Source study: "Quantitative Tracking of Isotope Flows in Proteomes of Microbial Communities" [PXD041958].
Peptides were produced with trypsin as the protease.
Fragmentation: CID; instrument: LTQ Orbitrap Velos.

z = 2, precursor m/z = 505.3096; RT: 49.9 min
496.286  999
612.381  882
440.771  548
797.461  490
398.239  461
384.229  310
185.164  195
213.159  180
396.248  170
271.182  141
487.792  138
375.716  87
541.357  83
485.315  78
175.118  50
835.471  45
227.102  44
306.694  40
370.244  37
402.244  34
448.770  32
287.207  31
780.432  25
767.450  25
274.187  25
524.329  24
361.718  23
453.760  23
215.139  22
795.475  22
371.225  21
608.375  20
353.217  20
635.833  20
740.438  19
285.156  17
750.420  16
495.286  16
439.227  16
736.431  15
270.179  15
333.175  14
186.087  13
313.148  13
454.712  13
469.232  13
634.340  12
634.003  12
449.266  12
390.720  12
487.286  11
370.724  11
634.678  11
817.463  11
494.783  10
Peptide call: LVGQPIQVR (99%)
Elemental formula: C45H80N14O12
Calculated mass: 1008.6080 Da
Explained intensity: 46%
Backbone bonds with an ion: 8 of 8
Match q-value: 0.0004
Order not shown by the fragments: none
What each peak is:
496.286  999 (unassigned)
612.381  882 (y5)
440.771  548 (unassigned)
797.461  490 (y7)
398.239  461 (b4)
384.229  310 (unassigned)
185.164  195 (a2)
213.159  180 (b2)
396.248  170 (unassigned)
271.182  141 (unassigned)
487.792  138 (unassigned)
375.716  87 (unassigned)
541.357  83 (unassigned)
485.315  78 (unassigned)
175.118  50 (y1)
835.471  45 (unassigned)
227.102  44 (unassigned)
306.694  40 (y5^2+)
370.244  37 (a4)
402.244  34 (y3)
448.770  32 (y8^2+)
287.207  31 (unassigned)
780.432  25 (y7-NH3)
767.450  25 (unassigned)
274.187  25 (y2)
524.329  24 (unassigned)
361.718  23 (unassigned)
453.760  23 (unassigned)
215.139  22 (unassigned)
795.475  22 (unassigned)
371.225  21 (unassigned)
608.375  20 (b6)
353.217  20 (unassigned)
635.833  20 (unassigned)
740.438  19 (y6)
285.156  17 (internal-VGQ)
750.420  16 (unassigned)
495.286  16 (b5)
439.227  16 (unassigned)
736.431  15 (b7)
270.179  15 (b3)
333.175  14 (unassigned)
186.087  13 (internal-GQ)
313.148  13 (unassigned)
454.712  13 (unassigned)
469.232  13 (unassigned)
634.340  12 (unassigned)
634.003  12 (unassigned)
449.266  12 (unassigned)
390.720  12 (y7-NH3^2+)
487.286  11 (unassigned)
370.724  11 (y6^2+)
634.678  11 (unassigned)
817.463  11 (unassigned)
494.783  10 (unassigned)